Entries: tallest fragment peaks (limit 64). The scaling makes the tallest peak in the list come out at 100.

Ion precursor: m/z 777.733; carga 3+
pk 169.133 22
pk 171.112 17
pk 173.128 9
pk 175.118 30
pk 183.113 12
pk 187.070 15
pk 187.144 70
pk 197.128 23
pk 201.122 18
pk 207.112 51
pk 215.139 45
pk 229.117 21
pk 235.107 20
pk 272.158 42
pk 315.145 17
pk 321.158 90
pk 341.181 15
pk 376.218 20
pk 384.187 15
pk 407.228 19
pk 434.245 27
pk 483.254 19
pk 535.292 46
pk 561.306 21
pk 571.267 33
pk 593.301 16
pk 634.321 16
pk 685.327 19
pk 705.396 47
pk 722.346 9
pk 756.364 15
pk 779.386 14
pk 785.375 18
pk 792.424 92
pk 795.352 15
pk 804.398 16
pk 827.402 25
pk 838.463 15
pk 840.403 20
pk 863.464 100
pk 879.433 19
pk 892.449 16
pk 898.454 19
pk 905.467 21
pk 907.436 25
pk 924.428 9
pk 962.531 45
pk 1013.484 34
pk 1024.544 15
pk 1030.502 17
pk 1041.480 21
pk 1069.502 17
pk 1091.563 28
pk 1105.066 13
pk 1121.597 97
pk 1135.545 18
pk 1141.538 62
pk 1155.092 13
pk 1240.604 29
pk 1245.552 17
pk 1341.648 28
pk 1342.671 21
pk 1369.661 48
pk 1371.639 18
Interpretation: AYWQVHLDQVEVASGLTLC[+71.0371]K (prob. 99%)
Formula: C105H163N27O31S
Calculated mass: 2330.1729 Da
Share of listed intensity explained: 61%
Cleavages seen: 13 of 19
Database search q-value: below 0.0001
Protein match: Cathepsin D (CTSD, P07339)
Residues: 268-287
Measured neutral mass: 2330.177 Da
Residues the ladder does not order: A1-Y2, W3-H6, G15-L16, C19-K20
Peak annotations:
pk 169.133 22 unknown
pk 171.112 17 VA internal
pk 173.128 9 unknown
pk 175.118 30 unknown
pk 183.113 12 unknown
pk 187.070 15 unknown
pk 187.144 70 LT-CO internal
pk 197.128 23 LT-H2O internal
pk 201.122 18 LD-CO internal
pk 207.112 51 a2
pk 215.139 45 LT internal
pk 229.117 21 LD internal
pk 235.107 20 b2
pk 272.158 42 GLT internal
pk 315.145 17 WQ internal
pk 321.158 90 y2
pk 341.181 15 unknown
pk 376.218 20 unknown
pk 384.187 15 b6-H2O^2+
pk 407.228 19 unknown
pk 434.245 27 y3
pk 483.254 19 unknown
pk 535.292 46 y4
pk 561.306 21 unknown
pk 571.267 33 b9^2+
pk 593.301 16 unknown
pk 634.321 16 unknown
pk 685.327 19 b11^2+
pk 705.396 47 y6
pk 722.346 9 unknown
pk 756.364 15 unknown
pk 779.386 14 unknown
pk 785.375 18 b6
pk 792.424 92 y7
pk 795.352 15 unknown
pk 804.398 16 unknown
pk 827.402 25 unknown
pk 838.463 15 unknown
pk 840.403 20 unknown
pk 863.464 100 y8
pk 879.433 19 unknown
pk 892.449 16 unknown
pk 898.454 19 b7
pk 905.467 21 unknown
pk 907.436 25 unknown
pk 924.428 9 unknown
pk 962.531 45 y9
pk 1013.484 34 b8
pk 1024.544 15 unknown
pk 1030.502 17 unknown
pk 1041.480 21 unknown
pk 1069.502 17 unknown
pk 1091.563 28 y10
pk 1105.066 13 unknown
pk 1121.597 97 unknown
pk 1135.545 18 unknown
pk 1141.538 62 b9
pk 1155.092 13 unknown
pk 1240.604 29 b10
pk 1245.552 17 unknown
pk 1341.648 28 a11
pk 1342.671 21 unknown
pk 1369.661 48 b11
pk 1371.639 18 unknown

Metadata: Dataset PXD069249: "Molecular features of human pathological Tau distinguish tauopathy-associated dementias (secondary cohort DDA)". The sample was prepared from Homo sapiens. Brain homogenised, sarkosyl-insoluble fraction isolated, FASP digestion with trypsin, C18 desalting; nanoLC (120 min gradient, C18) on Q Exactive, label-free DDA with HCD. Sample details: material: brain tissue, Brodmann area 39; extract: sarkosyl-insoluble fraction; clinical group: corticobasal degeneration. Protease: trypsin. Setup: Q Exactive HF, HCD.